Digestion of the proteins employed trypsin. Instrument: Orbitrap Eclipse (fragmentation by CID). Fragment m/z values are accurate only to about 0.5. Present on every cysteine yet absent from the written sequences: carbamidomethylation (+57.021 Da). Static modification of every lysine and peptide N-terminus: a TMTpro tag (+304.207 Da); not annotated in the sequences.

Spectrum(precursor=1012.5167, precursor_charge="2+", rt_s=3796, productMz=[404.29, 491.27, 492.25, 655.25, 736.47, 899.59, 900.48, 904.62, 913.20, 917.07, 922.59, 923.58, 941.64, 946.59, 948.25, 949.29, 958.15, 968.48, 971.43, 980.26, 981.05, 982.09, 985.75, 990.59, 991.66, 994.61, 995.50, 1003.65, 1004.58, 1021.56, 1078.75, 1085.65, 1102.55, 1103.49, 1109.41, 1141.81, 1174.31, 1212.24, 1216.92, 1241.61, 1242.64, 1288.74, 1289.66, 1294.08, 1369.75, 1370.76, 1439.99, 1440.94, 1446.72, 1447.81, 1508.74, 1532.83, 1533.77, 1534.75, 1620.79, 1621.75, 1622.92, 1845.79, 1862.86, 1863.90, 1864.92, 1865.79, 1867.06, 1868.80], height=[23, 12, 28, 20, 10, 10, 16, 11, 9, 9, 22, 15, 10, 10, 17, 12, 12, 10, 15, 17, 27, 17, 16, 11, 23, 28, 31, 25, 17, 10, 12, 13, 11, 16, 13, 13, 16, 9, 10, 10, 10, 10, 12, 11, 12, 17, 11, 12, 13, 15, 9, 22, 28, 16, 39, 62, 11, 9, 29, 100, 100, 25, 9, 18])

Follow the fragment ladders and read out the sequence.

A precursor at m/z 1012.5167 with charge 2+ means a neutral mass of 2023.019 Da.

y ladder, starting at 19.018 for water plus a proton, read from the C-terminus:
y(n) 492.25: +473.23 = residues not identified by this step
y(n) 655.25: +163.00 = Y
y(n) 946.59: +291.34 = a gap that fits C(+57.02) + M, or Q + Y (order open)
y(n) 1102.55: +155.96 = a gap that fits R, or G + V (order open)
y(n) 1288.74: +186.19 = W
y(n) 1446.72: +157.98 = a gap that fits A + S, or G + T (order open)
y(n) 1533.77: +87.05 = S
y(n) 1620.79: +87.02 = S
The last y ion falls 403.24 short of MH+, which corresponds to V with the terminal +304.21

Start at 1.007 (a proton) and follow the b series from the N-terminus:
b1 404.29: +403.28 = V with the terminal +304.21
b2 491.27: +86.98 = S
b(n) 736.47: +245.20 = a gap that fits M + N (order open)
b(n) 922.59: +186.12 = W
b(n) 1021.56: +98.97 = V
b(n) 1078.75: +57.19 = G
b(n) 1241.61: +162.86 = Y
b(n) 1369.75: +128.14 = Q
b(n) 1532.83: +163.08 = Y
Between the last b ion and the whole peptide (MH+ - H2O): 473.19 = residues not identified by this step

What the steps support is VSS[157.98]WVGYQY[473.23]; they leave the rest open.

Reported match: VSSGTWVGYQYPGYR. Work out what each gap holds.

GT accounts for the 157.98 gap (calc. 158.069).
PGYR accounts for the 473.23 gap (calc. 473.239).
Total: 2023.012 Da calculated, 2023.019 Da from the precursor.

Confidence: 0.99
Labelled peaks: 492.25: y(4), 655.25: y(5) +Y, 946.59: y(7) +YQ, 1102.55: y(9) +VG, 1288.74: y(10) +W, 1446.72: y(12) +GT, 1533.77: y(13) +S, 1620.79: y(14) +S, 404.29: b(1) +V, 491.27: b(2) +S, 736.47: b(5) +SGT, 922.59: b(6) +W, 1021.56: b(7) +V, 1078.75: b(8) +G, 1241.61: b(9) +Y, 1369.75: b(10) +Q, 1532.83: b(11) +Y, 904.62: b(6)-H2O, 923.58: b(6) M+1, 1242.64: b(9) M+1, 1534.75: y(13) M+1